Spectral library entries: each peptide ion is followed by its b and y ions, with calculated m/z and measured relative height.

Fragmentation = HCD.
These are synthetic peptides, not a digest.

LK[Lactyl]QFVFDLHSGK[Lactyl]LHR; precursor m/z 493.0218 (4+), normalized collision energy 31
156.593	3	y2 2+
175.119	52	y1
209.131	1	y4 3+
228.138	12	y5 3+
295.171	9	b4 2+
302.835	18	y7 3+
312.178	22	y2
313.193	11	y4 2+
314.207	47	b2
340.530	29	y8 3+
341.703	4	y5 2+
378.872	4	y9 3+
385.219	23	y6 2+
425.262	19	y3
427.895	6	y10 3+
429.896	3	b10 3+
442.266	52	b3
453.749	43	y7 2+
460.918	6	y11 3+
510.291	57	y8 2+
567.804	41	y9 2+
589.334	37	b4
641.339	100	y10 2+
644.340	1	b10 2+
682.399	13	y5
688.403	9	b5
690.873	29	y11 2+
764.407	19	y12 2+
769.432	56	y6
828.436	4	y13 2+
906.490	20	y7
950.498	2	b7
1019.574	7	y8

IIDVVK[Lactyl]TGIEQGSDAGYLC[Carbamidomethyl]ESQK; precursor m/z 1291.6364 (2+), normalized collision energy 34
227.175	23	b2
342.202	100	b3
362.203	42	y3
441.271	43	b4
491.246	18	y4
540.339	10	b5
1314.563	12	y12

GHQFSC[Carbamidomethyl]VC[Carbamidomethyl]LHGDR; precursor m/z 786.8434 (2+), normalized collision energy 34
175.119	52	y1
195.088	100	b2
290.146	1	y2
323.146	46	b3
347.167	18	y3
470.215	5	b4
484.226	18	y4
557.247	4	b5
597.310	7	y5
689.803	2	y11 2+
757.341	19	y6
758.333	10	y12 2+
816.346	3	b7
856.409	14	y7
1016.440	17	y8
1089.460	2	b9
1103.472	49	y9
1226.519	2	b10
1250.541	71	y10
1378.599	42	y11
1398.568	2	b12

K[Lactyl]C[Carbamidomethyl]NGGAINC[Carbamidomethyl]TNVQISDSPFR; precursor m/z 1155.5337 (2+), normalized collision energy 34
175.119	100	y1
506.272	94	y4
708.331	55	y6
821.415	31	y7
949.474	37	y8
1048.542	28	y9

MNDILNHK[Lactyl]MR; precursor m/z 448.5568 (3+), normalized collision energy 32
175.119	89	y1
246.091	33	b2
253.641	1	y3 2+
306.159	50	y2
322.171	45	y4 2+
361.118	24	b3
379.192	54	y5 2+
435.734	83	y6 2+
474.202	1	b4
492.276	63	y7 2+
506.276	69	y3
549.790	43	y8 2+
585.276	12	b9 2+
606.811	100	y9 2+
643.334	80	y4
757.377	91	y5
870.461	80	y6
983.545	8	y7
1038.504	5	b8
1098.572	3	y8

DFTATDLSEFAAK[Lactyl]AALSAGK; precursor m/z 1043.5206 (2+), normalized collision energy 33
147.113	13	y1
204.134	41	y2
263.103	64	b2
275.171	37	y3
362.203	100	y4
364.150	59	b3
435.187	20	b4
475.287	60	y5
480.280	2	y10 2+
536.235	13	b5
546.325	60	y6
617.362	76	y7
651.262	15	b6
735.343	2	b13 2+
764.346	14	b7
817.478	42	y8
851.378	3	b8
888.515	47	y9
959.552	49	y10
980.421	2	b9
1106.620	46	y11
1198.526	2	b11
1235.663	25	y12
1322.695	59	y13
1435.779	15	y14
1550.806	13	y15
1651.854	11	y16
1722.891	4	y17

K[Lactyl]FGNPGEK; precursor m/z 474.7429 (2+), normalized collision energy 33
147.113	15	y1
276.155	5	y2
301.151	13	y6 2+
333.177	6	y3
348.192	7	b2
374.685	1	y7 2+
405.213	4	b3
430.230	81	y4
519.256	9	b4
544.273	7	y5
601.294	100	y6
673.330	1	b6
748.362	67	y7

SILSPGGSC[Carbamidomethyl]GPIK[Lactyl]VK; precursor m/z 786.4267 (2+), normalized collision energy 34
147.113	22	y1
201.123	100	b2
246.181	14	y2
314.207	34	b3
401.239	11	b4
446.297	21	y3
656.434	13	y5
713.456	24	y6
1017.540	9	y9
1074.561	16	y10

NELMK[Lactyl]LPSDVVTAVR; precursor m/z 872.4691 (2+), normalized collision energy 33
175.119	11	y1
244.093	22	b2
274.187	2	y2
345.224	2	y3
357.177	28	b3
446.272	2	y4
488.217	5	b4
644.409	9	y6
688.333	5	b5
759.436	2	y7
846.468	2	y8
943.521	100	y9
1056.605	31	y10
1256.721	21	y11
1387.761	13	y12
1500.845	4	y13

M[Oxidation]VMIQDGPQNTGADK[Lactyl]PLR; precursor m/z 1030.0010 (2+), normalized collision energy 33
175.119	16	y1
247.111	51	b2
288.203	1	y2
378.152	100	b3
385.256	33	y3
491.236	11	b4
585.372	53	y4
619.294	2	b5
634.833	4	y11 2+
663.344	1	y12 2+
700.399	10	y5
734.321	3	b6
771.436	6	y6
784.887	1	y14 2+
828.457	24	y7
841.429	1	y15 2+
929.505	20	y8
1043.548	19	y9
1171.607	3	y10
1268.659	31	y11
1325.681	72	y12
1440.708	48	y13
1568.766	33	y14
1681.850	16	y15
1812.891	5	y16

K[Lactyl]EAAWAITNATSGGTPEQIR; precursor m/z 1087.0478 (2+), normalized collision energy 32
175.119	34	y1
288.203	20	y2
330.166	39	b2
401.203	54	b3
416.262	11	y3
472.240	48	b4
642.357	100	y5
658.320	33	b5
687.338	7	b13 2+
729.357	75	b6
743.405	18	y6
758.392	19	y15 2+
800.426	12	y7
842.441	14	b7
857.448	56	y8
879.421	3	b17 2+
943.488	10	b8
944.480	47	y9
1045.527	41	y10
1116.564	44	y11
1128.568	23	b10
1230.607	19	y12
1331.655	100	y13
1444.739	50	y14
1515.776	39	y15
1628.792	3	b16
1701.855	12	y16
1772.893	15	y17

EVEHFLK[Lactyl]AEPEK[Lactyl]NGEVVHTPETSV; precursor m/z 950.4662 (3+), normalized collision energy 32
118.086	20	y1
205.118	62	y2
229.118	10	b2
306.166	14	y3
358.161	2	b3
435.209	2	y4
478.248	4	b7 2+
495.220	17	b4
513.766	6	b8 2+
532.261	43	y5
578.288	1	b9 2+
626.814	5	b10 2+
633.309	13	y6
642.288	50	b5
734.868	3	y13 2+
755.372	42	b6
770.368	26	y7
791.393	5	b12 2+
847.915	28	y15 2+
848.415	25	b13 2+
869.436	21	y8
876.926	3	b14 2+
955.488	51	b7
968.505	33	y9
990.981	2	b16 2+
1026.526	39	b8
1040.515	1	b17 2+
1097.547	12	y10
1154.569	44	y11
1155.568	100	b9
1159.569	4	b19 2+
1246.619	1	y21 2+
1252.621	5	b10
1268.612	23	y12
1272.616	8	b21 2+
1366.656	1	b23 2+
1381.663	8	b11
1468.728	9	y13
1581.780	1	b12
1694.823	2	y15
1695.822	10	b13

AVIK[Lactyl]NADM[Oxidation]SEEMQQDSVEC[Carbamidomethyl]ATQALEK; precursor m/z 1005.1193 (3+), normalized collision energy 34
147.113	58	y1
171.113	62	b2
276.155	61	y2
284.197	85	b3
389.239	47	y3
460.277	100	y4
484.313	41	b4
588.335	31	y5
598.356	25	b5
669.393	44	b6
689.383	73	y6
760.420	59	y7
784.420	27	b7
931.455	33	b8
1018.487	13	b9
1147.530	30	b10
1276.573	53	b11